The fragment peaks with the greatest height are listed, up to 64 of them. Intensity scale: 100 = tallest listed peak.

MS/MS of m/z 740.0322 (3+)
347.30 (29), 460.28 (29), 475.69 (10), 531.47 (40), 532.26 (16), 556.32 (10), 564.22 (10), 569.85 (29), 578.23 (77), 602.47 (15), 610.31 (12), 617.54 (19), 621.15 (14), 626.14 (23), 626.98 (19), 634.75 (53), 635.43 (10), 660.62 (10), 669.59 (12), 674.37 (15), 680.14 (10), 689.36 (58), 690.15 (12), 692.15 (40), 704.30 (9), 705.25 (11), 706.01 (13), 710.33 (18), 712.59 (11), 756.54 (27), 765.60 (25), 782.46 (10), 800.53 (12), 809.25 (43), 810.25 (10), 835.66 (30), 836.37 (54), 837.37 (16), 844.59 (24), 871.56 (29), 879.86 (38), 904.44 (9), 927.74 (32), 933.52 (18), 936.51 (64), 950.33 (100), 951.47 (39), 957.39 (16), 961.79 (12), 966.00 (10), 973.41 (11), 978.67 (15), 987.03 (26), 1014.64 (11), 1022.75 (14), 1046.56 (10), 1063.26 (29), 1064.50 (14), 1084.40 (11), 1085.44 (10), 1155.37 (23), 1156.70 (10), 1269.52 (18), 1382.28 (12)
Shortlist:
#1 FRYNEVM(ox)QALNM(ox)SAALTAR | 0.99
Molecular formula: C94H152N28O30S2; Theoretical neutral mass: 2217.0671 Da; Precursor error: +3.5 ppm; Share of listed intensity explained: 59%; Bonds covered: 13 of 18; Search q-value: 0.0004; Organism: Mus musculus; Residues the ladder does not order: F1-E5, M7-Q8
Annotation:
y(9)	950.33
b(9)²⁺	578.23
b(16)²⁺	936.51
y(7)	689.36
y(8)	836.37
b(10)²⁺	634.75
b(6) or b(13)²⁺	809.25
b(11)²⁺	692.15
y(5)	531.47
y(9)+i	951.47
b(15)²⁺	879.86
y(3)	347.30
y(4)	460.28
b(17)²⁺	987.03
b(12)²⁺	765.60
b(14)²⁺	844.59
b(9)	1155.37
b(5)	710.33
y(8)+i	837.37
y(6)	602.47
b(18)²⁺	1022.75
b(8)	1084.40
y(13)²⁺	705.25
y(9)²⁺	475.69
b(4)-NH3	564.22

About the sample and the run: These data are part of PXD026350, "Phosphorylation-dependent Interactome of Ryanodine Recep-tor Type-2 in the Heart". The sample was taken from Mus musculus. Sample conditions: material: heart ventricle lysate. Digestion enzyme: trypsin. Precursors were fragmented using CID; instrument: LTQ Orbitrap Discovery. MS2 resolution: low (0.5 m/z tolerance).